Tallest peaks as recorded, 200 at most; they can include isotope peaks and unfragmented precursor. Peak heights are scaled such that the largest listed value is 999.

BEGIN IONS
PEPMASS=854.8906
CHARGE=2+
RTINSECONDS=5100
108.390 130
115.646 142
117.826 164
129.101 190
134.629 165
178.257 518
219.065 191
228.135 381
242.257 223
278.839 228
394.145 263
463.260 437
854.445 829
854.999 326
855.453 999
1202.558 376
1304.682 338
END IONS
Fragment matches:
1202.558 → y10
394.145 → b3
129.101 → y1-H2O
Leading candidate: [+42.0106]-M[+15.9949]FGLPQQEVSEEEK (toss-up, 60%); or none of these (toss-up, 40%)
Measured neutral mass: 1707.767 Da

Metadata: Sample details: organism: Saccharomyces cerevisiae. Proteins were digested with trypsin. The fragments were produced by HCD.